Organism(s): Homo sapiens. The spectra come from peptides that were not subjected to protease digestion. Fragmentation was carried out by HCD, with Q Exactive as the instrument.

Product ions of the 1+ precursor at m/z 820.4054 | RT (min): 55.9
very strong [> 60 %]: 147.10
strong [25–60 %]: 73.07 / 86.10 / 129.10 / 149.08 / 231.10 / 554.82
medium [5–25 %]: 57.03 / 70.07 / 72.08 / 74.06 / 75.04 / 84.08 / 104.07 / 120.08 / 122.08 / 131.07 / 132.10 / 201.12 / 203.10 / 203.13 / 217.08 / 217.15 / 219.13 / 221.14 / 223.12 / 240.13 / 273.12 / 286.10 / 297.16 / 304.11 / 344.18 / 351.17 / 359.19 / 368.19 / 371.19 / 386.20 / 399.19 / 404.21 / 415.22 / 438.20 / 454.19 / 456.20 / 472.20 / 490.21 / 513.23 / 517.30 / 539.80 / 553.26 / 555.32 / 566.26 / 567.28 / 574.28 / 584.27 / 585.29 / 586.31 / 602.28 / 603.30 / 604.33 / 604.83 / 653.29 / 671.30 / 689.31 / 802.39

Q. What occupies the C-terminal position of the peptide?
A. Leucine or isoleucine, L/I.

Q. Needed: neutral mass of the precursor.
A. 819.398 Da, i.e. (m/z − 1.00728) × 1.

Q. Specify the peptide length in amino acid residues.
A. The peptide is 9 residues long.

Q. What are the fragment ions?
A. immonium L/I = 86.10, y1 = 132.10, y2-H2O = 201.12, b2 = 217.08, y2 = 219.13, internal-GGAS = 273.12, b3 = 304.11, y5-H2O = 386.20, b4-H2O = 399.19, y5 = 404.21, b5-H2O = 456.20, b6-H2O = 513.23, y6 = 517.30, a7 = 574.28, b7-H2O = 584.27, b7 = 602.28, y7 = 604.33, b8-H2O = 671.30, b8 = 689.31, precursor-H2O = 802.39

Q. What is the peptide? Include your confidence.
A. SESLGGASL
Conf.: firm, 99%

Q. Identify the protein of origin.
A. Glutamate receptor ionotropic, NMDA 2D (GRIN2D, O15399), residues 1118 to 1126.

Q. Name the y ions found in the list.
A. y1, y2, y5, y6 and y7.